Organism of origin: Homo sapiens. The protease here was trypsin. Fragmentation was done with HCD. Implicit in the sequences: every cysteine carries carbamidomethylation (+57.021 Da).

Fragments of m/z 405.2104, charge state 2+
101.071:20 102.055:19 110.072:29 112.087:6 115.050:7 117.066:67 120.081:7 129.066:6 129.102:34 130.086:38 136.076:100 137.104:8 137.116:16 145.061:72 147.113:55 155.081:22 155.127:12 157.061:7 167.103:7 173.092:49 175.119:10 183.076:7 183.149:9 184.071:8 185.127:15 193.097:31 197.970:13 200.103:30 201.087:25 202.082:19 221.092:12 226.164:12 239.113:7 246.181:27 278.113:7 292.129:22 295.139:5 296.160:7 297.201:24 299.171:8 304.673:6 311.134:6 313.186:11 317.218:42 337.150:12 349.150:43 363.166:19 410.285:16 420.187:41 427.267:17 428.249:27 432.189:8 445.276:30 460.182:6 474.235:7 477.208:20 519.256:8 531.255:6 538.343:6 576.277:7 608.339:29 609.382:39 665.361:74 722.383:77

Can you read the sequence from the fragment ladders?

Precursor record: m/z 405.2104 | charge 2+ | neutral mass 808.406 Da.

The y ions, taken from the C-terminus, build up from water plus a proton (19.018):
y1 147.113: +128.095 = K
y2 246.181: +99.068 = V
y3 317.218: +71.037 = A
y4 445.276: +128.058 = Q
y5 608.339: +163.063 = Y
y6 665.361: +57.022 = G
y7 722.383: +57.022 = G
What remains between the final y ion and the whole peptide (MH+)? 87.03 = S

From a start of one proton (1.007), the b ions read from the N-terminal end:
b2 145.061: +144.054 = a gap consistent with G + S
b3 202.082: +57.021 = G

The peptide matched here is SGGYQAVK; its mass is calculated as 808.408 Da.

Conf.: high
Assigned peaks: 147.113 y(1), 246.181 y(2), 317.218 y(3), 445.276 y(4), 608.339 y(5), 304.673 y(5)++, 665.361 y(6), 722.383 y(7), 145.061 b(2), 202.082 b(3), 129.102 y(1)-H2O, 130.086 y(1)-NH3, 427.267 y(4)-H2O, 428.249 y(4)-NH3, 296.160 y(5)-NH3++, 184.071 b(3)-H2O, 117.066 a(2), 115.050 int GG, 193.097 int GY-CO, 200.103 int QA, 221.092 int GY, 278.113 int GGY, 292.129 int YQ, 299.171 int QAV, 349.150 int GYQ, 363.166 int YQA, 420.187 int GYQA, 101.071 imm. Q, 136.076 imm. Y